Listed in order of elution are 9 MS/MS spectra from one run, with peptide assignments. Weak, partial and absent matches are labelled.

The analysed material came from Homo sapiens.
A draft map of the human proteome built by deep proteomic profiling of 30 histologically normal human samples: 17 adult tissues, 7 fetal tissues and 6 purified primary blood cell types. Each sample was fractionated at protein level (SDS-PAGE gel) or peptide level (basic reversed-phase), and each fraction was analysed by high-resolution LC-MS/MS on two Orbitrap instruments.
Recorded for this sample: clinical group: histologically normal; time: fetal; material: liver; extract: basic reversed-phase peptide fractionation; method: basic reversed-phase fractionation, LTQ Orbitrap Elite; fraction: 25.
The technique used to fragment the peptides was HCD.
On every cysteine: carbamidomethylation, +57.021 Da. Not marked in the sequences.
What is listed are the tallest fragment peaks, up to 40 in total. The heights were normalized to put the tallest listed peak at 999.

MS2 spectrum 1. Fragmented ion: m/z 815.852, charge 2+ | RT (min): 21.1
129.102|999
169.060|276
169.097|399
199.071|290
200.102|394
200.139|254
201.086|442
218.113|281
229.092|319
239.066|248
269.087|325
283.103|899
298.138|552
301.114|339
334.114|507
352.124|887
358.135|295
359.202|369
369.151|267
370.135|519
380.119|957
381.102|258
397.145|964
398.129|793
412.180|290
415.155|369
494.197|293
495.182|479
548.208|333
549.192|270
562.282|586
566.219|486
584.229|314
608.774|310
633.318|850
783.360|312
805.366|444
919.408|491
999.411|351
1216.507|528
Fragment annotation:
- 397.145: b4-H2O
- 283.103: b3-H2O
- 633.318: y6
- 398.129: b4-NH3
- 562.282: y5
- 298.138: int. PAE
- 919.408: y9
- 566.219: b6-NH3
- 495.182: b5-NH3
- 805.366: y8
- 201.086: y2-NH3
- 169.097: int. PA
- 200.102: y2-H2O
- 415.155: b4
- 301.114: b3
- 229.092: int. NN
- 584.229: int. PAENGD
- 608.774: y12 2+
- 358.135: int. NGDA
- 494.197: b5-H2O
- 412.180: int. NPAE
- 218.113: y2
- 169.060: b2-H2O
- 200.139: int. AK
Assignment: EGNNPAENGDAKTDQA - 90%
From protein: Non-histone chromosomal protein HMG-17 (HMGN2, P05204)

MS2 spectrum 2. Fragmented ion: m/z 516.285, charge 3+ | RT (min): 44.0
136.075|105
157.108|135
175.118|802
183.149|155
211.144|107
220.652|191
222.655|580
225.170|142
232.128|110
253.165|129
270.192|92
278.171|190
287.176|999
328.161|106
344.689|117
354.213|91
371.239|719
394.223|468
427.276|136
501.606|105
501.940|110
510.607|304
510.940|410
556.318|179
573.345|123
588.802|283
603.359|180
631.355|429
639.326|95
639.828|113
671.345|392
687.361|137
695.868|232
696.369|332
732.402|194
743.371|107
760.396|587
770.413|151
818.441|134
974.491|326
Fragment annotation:
- 287.176: y4 2+
- 175.118: y1
- 371.239: b3
- 760.396: b6
- 222.655: y3 2+
- 394.223: y6 2+
- 631.355: b5
- 510.940: precursor-NH3 3+ M+1
- 671.345: y5-NH3
- 696.369: y11 2+ M+1
- 974.491: b8
- 510.607: precursor-NH3 3+
- 588.802: y9 2+
- 695.868: y11 2+
- 732.402: a6
- 278.171: y4-H2O 2+
- 603.359: a5
- 556.318: y4-NH3
- 770.413: y6-NH3
- 687.361: y11-NH3 2+
- 427.276: y3-NH3
- 157.108: y1-H2O
- 253.165: b2-NH3
- 573.345: y4
- 344.689: y5 2+
- 639.828: y10 2+ M+1
- 743.371: b6-NH3
- 136.075: Y immonium
- 639.326: y10 2+
- 270.192: b2
- 354.213: b3-NH3
Assignment: RLTPYEVDELRR - 99%
From protein: Probable ATP-dependent RNA helicase DDX17 (DDX17, Q92841)

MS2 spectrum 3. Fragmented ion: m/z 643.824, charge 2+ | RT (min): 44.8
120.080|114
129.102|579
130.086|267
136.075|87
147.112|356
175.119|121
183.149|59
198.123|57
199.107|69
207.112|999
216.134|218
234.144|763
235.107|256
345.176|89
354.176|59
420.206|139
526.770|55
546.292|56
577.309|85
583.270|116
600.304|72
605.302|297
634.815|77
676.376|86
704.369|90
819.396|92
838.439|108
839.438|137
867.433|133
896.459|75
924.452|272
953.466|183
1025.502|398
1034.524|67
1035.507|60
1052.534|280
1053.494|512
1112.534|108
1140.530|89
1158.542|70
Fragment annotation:
- 207.112: a2
- 234.144: y2
- 129.102: y1-H2O
- 1053.494: b9
- 1025.502: a9
- 147.112: y1
- 605.302: b5
- 1052.534: y9
- 924.452: b8
- 130.086: y1-NH3
- 235.107: b2
- 216.134: y2-H2O
- 953.466: y8
- 420.206: y4
- 839.438: a7
- 867.433: b7
- 583.270: y5
- 120.080: F immonium
- 1112.534: a10
- 838.439: y7
- 704.369: b6
- 1140.530: b10
- 345.176: y3-H2O
- 136.075: Y immonium
- 676.376: a6
- 577.309: a5
- 634.815: precursor-H2O 2+
- 896.459: a8
- 600.304: y10 2+
- 1034.524: y9-H2O
- 526.770: y9 2+
Assignment: SFVDRVYGESK - 99%
From protein: Dolichol-phosphate mannosyltransferase subunit 1 (DPM1, O60762)

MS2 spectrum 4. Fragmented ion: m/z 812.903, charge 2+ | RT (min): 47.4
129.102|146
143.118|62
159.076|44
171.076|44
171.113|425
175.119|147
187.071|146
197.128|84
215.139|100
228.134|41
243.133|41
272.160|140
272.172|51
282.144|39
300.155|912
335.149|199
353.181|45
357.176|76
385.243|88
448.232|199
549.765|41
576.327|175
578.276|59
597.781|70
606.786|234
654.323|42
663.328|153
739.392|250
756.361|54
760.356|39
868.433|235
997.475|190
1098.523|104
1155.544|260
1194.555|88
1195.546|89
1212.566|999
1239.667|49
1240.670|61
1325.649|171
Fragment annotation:
- 1212.566: y10
- 300.155: b3
- 171.113: b2
- 1155.544: y9
- 739.392: y5
- 868.433: y6
- 606.786: y10 2+
- 335.149: y2
- 448.232: y3
- 997.475: y7
- 576.327: y4
- 1325.649: y11
- 663.328: y11 2+
- 175.119: y1
- 187.071: int. GE
- 272.160: a3
- 1098.523: y8
- 215.139: int. EI-CO
- 1195.546: y10-NH3
- 1194.555: y10-H2O
- 357.176: int. GEIG
- 597.781: y10-H2O 2+
- 143.118: a2
- 578.276: y9 2+
- 756.361: y13 2+
- 159.076: int. GT
- 654.323: y11-H2O 2+
- 243.133: int. EI
- 549.765: y8 2+
- 228.134: int. IGG
- 282.144: b3-H2O
Assignment: LGEIGGTEEYKICR - 99%
From protein: ATP-citrate synthase (ACLY, P53396)

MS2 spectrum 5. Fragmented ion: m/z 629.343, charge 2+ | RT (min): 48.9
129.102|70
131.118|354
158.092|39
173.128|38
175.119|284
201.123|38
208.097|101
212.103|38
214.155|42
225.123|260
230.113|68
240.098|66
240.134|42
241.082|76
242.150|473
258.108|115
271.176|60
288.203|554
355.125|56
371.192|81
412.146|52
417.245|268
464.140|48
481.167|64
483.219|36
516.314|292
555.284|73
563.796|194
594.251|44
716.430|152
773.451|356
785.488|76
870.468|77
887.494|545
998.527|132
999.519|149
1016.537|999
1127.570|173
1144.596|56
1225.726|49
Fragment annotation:
- 1016.537: y9
- 288.203: y2
- 887.494: y8
- 242.150: b2
- 773.451: y7
- 516.314: y4
- 175.119: y1
- 417.245: y3
- 225.123: b2-NH3
- 563.796: y10-H2O 2+
- 1127.570: y10-NH3
- 716.430: y6
- 999.519: y9-NH3
- 998.527: y9-H2O
- 258.108: int. QE
- 371.192: b3
- 870.468: y8-NH3
- 230.113: int. QE-CO
- 240.098: int. QE-H2O
- 271.176: y2-NH3
- 1144.596: y10
- 214.155: a2
- 158.092: y1-NH3
- 173.128: int. SL-CO
- 201.123: int. SL
Assignment: IQENGSLVEIR - 99%
From protein: Large ribosomal subunit protein uL6 (RPL9, P32969)

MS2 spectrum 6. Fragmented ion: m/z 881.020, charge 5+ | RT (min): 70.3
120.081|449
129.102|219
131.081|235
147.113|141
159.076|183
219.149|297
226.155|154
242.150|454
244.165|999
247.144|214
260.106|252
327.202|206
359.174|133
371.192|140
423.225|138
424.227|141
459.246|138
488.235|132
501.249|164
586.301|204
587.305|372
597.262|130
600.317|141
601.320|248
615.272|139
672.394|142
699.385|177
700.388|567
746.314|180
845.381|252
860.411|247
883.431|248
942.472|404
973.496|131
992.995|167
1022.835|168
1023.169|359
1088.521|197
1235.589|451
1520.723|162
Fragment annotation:
- 244.165: y2
- 120.081: F immonium
- 942.472: y16 2+
- 1023.169: y27 3+ M+1
- 845.381: b9
- 131.081: a2
- 129.102: y1-H2O
- 159.076: b2
- 746.314: b8
- 1022.835: y27 3+
- 992.995: y17 2+
- 226.155: y2-H2O
- 147.113: y1
- 615.272: b7
- 597.262: b7-H2O
Assignment: SAGQGDVMVFVEDPEGNKEEAQVTPDSDKNKTYSVEYLPK - 60% or none of these - 40%

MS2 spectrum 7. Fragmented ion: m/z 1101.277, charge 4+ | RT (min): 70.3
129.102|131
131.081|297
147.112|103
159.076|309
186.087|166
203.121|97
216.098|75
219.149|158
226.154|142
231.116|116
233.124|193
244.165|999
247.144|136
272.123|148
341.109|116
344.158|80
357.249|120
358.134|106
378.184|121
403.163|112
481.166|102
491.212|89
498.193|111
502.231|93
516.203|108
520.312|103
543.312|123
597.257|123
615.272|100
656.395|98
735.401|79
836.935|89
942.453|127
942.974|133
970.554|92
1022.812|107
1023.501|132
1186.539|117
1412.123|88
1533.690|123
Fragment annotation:
- 244.165: y2
- 159.076: b2
- 131.081: a2
- 186.087: int. GQ
- 219.149: int. VF-CO
- 272.123: int. GDV
- 226.154: y2-H2O
- 247.144: int. VF
- 129.102: y1-H2O
- 597.257: b7-H2O
- 378.184: int. MVF
- 357.249: y3
- 231.116: int. VM
- 403.163: int. GDVM
- 498.193: b6-H2O
- 516.203: b6
- 358.134: int. GQGD
- 147.112: y1
- 520.312: y4
- 615.272: b7
- 203.121: int. VM-CO
- 491.212: int. FVED
- 344.158: b4
- 735.401: y12 2+
- 216.098: b3
Assignment: SAGQGDVMVFVEDPEGNKEEAQVTPDSDKNKTYSVEYLPK with an M+1 precursor - 85% or none of these - 15%
From protein: Filamin-B (FLNB, O75369)

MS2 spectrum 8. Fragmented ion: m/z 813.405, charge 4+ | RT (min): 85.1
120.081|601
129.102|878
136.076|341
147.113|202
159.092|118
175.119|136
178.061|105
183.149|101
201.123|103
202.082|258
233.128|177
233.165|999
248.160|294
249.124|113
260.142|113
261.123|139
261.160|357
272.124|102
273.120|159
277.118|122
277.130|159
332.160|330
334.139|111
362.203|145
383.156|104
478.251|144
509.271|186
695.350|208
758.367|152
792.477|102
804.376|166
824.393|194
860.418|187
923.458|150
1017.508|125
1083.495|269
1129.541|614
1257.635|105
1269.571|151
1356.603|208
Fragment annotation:
- 233.165: a2
- 129.102: y1-H2O
- 1129.541: y9
- 120.081: F immonium
- 261.160: b2
- 136.076: Y immonium
- 332.160: int. PYA
- 248.160: y2
- 147.113: y1
- 860.418: y14 2+
- 233.128: int. PY-CO
- 804.376: y6
- 273.120: int. NGT
- 362.203: a3
- 478.251: y4
- 261.123: int. PY
- 277.118: int. FE
- 260.142: int. MK
- 249.124: int. FE-CO
- 334.139: int. FEG
- 1257.635: y10
- 272.124: int. GVD
Assignment: IFEGVDIKNGTEDLPYAMKPIDYYTETK - 90%
From protein: Sterol-4-alpha-carboxylate 3-dehydrogenase, decarboxylating (NSDHL, Q15738)

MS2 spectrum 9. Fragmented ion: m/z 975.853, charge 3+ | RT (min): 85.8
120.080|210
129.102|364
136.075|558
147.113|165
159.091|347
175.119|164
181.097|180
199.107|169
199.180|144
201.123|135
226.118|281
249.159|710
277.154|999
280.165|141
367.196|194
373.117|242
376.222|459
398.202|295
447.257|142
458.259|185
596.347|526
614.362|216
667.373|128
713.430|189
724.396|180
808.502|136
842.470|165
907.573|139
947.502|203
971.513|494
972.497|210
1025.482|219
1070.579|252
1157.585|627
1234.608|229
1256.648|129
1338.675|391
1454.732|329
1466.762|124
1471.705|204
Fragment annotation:
- 277.154: b2
- 249.159: a2
- 136.075: Y immonium
- 596.347: y5-H2O
- 971.513: y8
- 376.222: b3
- 1338.675: b25-NH3 2+
- 159.091: W immonium
- 1454.732: b14-NH3
- 398.202: int. PDGK
- 226.118: int. PQ
- 1070.579: y9
- 614.362: y5
- 713.430: y6
- 458.259: y4
- 181.097: int. PT-H2O
- 199.107: int. PT
- 842.470: y7
- 447.257: b4
- 201.123: int. TV
Assignment: YLVAPDGKVVGAWDPTVSVEEVRPQIT - 90%
From protein: Glutathione peroxidase 7 (GPX7, Q96SL4)